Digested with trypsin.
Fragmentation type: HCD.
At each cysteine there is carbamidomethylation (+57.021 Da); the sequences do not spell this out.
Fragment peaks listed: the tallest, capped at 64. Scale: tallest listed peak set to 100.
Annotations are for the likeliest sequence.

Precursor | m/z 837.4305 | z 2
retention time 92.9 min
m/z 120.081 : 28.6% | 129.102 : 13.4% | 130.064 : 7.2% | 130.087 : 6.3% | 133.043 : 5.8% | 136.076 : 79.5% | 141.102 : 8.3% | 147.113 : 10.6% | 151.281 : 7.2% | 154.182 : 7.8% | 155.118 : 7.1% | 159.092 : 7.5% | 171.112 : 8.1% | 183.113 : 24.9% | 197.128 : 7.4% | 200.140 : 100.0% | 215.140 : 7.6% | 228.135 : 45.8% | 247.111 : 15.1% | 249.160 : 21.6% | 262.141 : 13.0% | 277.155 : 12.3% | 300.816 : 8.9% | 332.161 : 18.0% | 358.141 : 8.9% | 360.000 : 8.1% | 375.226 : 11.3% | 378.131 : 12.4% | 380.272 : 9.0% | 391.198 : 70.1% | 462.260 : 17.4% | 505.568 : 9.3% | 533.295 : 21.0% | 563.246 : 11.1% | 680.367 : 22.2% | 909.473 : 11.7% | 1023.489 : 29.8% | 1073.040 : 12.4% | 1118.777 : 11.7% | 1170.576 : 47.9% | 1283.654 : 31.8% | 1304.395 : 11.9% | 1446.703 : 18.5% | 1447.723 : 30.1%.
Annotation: y1 +K at 147.11; y2 +D at 262.14; y3 +L at 375.23; y4 +S at 462.26; y5 +A at 533.30; y6 +F at 680.37; y9 +DDI at 1023.49; y10 +F at 1170.58; y11 +L at 1283.65; y12 +Y at 1446.70; b2 +NL at 228.14; b3 +Y at 391.20; y1-H2O at 129.10; y1-NH3 at 130.09; a2 at 200.14; int. LY-CO at 249.16; int. LY at 277.16; int. FDD at 378.13; F immonium at 120.08; Y immonium at 136.08
Match: NLYLFDDIFASLDK (confidence 0.99)
PTMs: none
Formula: C79H116N16O24
Calculated mass: 1672.8348 Da
Precursor error: +6.9 ppm
Explained intensity: 70%
Backbone bonds with an ion: 10 of 13
Order not fixed by the main ion series: N1-L2, D6-I8